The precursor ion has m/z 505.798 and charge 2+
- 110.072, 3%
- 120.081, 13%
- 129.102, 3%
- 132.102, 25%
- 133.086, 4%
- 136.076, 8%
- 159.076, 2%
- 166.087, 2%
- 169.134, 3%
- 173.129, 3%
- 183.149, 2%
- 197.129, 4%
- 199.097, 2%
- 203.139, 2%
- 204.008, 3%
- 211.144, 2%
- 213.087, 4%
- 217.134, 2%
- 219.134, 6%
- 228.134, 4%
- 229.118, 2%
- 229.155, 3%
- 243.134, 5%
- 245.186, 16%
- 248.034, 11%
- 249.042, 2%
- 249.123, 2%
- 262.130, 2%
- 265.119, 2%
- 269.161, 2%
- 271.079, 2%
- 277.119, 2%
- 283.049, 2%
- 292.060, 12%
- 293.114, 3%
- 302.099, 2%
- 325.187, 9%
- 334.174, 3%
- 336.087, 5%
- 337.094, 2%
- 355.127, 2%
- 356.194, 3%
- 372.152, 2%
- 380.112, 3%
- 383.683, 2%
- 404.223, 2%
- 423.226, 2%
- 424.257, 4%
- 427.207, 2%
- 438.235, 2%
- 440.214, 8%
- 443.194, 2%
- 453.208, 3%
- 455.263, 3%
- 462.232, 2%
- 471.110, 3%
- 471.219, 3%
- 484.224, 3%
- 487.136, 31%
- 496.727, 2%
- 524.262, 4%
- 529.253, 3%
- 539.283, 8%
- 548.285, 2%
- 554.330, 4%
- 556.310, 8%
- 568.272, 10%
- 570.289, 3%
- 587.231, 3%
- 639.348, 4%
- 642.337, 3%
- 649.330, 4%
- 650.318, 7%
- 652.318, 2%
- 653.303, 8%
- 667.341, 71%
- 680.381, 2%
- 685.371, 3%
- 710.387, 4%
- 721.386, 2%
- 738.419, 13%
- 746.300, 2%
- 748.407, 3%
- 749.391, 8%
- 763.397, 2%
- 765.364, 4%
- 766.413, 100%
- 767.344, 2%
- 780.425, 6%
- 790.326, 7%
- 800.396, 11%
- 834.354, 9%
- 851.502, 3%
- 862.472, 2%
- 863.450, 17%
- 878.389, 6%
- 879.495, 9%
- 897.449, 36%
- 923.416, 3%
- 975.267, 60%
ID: VPVQDQVLL
Est. probability: 60%
Alternative assignments: VAGPVNEVLI (prob. 40%)
Another sequence also explains some of the peaks.
Fragment annotation, assuming the first:
- y1, 132.102
- y2, 245.186
- b2, 197.129
- b4, 424.257
- b5, 539.283
- b6, 667.341
- b7, 766.413
- b8, 879.495
- b6-H2O, 649.330
- b6-NH3, 650.318
- b7-H2O, 748.407
- b7-NH3, 749.391
- b8-NH3, 862.472
- a2, 169.134
- a6, 639.348
- a7, 738.419
- a8, 851.502
- int. PVQ, 325.187
- int. QDQ, 372.152
- int. PVQD, 440.214
- int. VQDQ, 471.219
- int. PVQDQ, 568.272
Another precursor seems to contribute: LPDMVVSHL (2+), giving b2 211.144, y2 269.161, y3 356.194, y4 455.263, y5 554.330, y6 685.371, y7 800.396, y8 897.449

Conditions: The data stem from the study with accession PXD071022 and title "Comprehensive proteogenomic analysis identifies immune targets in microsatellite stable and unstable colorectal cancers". The sample was taken from Homo sapiens. Recorded for this sample: material: primary tumor tissue (large intestine); clinical group: colorectal adenocarcinoma; extract: HLA class I peptides (W6/32 immunoprecipitation). The workflow contained no protease digestion step. Acquired on Orbitrap Ascend.